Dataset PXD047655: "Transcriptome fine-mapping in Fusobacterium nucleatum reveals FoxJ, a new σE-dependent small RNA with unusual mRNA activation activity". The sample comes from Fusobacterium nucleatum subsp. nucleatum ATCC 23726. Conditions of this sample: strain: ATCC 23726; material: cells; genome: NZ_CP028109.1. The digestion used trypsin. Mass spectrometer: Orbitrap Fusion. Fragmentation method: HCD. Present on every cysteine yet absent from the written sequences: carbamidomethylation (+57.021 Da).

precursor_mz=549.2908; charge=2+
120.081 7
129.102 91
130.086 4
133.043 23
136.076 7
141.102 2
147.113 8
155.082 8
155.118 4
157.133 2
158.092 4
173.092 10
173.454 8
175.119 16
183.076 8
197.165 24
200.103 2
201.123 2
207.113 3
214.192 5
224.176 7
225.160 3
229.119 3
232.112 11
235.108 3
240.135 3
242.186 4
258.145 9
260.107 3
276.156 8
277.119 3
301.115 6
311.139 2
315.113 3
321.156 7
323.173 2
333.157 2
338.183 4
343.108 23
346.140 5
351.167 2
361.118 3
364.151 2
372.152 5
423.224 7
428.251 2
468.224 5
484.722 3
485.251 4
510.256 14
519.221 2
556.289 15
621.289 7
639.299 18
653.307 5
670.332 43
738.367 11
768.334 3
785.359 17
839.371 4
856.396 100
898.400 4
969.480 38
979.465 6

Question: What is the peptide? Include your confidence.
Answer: KIADNAFYR
Estimated confidence: high, 99%
Other candidates: -

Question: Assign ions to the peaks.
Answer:
- y1, 175.119
- y2, 338.183
- y3, 485.251
- y4, 556.289
- y5, 670.332
- y6, 785.359
- y7, 856.396
- y8, 969.480
- b2, 242.186
- b4, 428.251
- y1-17, 158.092
- y2-17, 321.156
- y3-17, 468.224
- y5-17, 653.307
- y6-17, 768.334
- y7-17, 839.371
- b2-18, 224.176
- b2-17, 225.160
- a2, 214.192
- internal ADN, 301.115
- internal FY, 311.139
- internal NAF, 333.157
- internal ADNA, 372.152
- Imm-F, 120.081
- Imm-Y, 136.076
Another precursor seems to contribute: EACVESFEK (2+, m/z 549.74): y1 147.113, y2 276.156, b3 361.118, y3 423.224, y4 510.256, y5 639.299, y6 738.367, y7 898.400